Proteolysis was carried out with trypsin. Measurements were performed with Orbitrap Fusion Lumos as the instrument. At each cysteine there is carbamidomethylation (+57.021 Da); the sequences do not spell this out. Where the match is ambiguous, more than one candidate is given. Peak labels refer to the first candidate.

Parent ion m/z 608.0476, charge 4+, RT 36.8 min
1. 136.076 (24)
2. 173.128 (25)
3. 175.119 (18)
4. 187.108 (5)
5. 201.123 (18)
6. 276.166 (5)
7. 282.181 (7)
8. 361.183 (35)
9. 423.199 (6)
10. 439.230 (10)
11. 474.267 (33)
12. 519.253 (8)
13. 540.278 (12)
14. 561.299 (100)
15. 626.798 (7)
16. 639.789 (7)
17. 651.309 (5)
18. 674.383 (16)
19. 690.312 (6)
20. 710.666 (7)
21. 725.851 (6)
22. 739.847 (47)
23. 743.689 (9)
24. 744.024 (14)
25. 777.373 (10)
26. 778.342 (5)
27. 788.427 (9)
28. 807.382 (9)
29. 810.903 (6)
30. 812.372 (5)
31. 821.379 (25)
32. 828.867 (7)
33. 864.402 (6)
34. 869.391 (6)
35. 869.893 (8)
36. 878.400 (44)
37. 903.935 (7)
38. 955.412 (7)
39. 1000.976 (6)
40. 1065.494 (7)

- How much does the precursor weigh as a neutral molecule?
  2428.161 Da, the result of (m/z minus 1.00728) times 4.

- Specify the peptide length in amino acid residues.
  Its length is 22 residues.

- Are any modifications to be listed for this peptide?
  No.

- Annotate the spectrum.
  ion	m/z
immonium Y	136.08
a2+	173.13
y1+	175.12
b2+	201.12
b3-H2O+	282.18
y3+	361.18
int VEGH	423.20
y4+	474.27
y5+	561.30
b12++	626.80
y6+	674.38
y19+++	710.67
b14++	739.85
y20+++	743.69
y20+++ isotope	744.02
y21+++	777.37
y7+	788.43
y14++	810.90
b15-H2O++	812.37
b15++	821.38
b16-H2O++	869.39
b16-NH3++	869.89
b16++	878.40
y16++	903.94
y18++	1000.98
y19++	1065.49

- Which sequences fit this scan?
  VTVEGHADERGTPEYNISLGER (confidence 99%)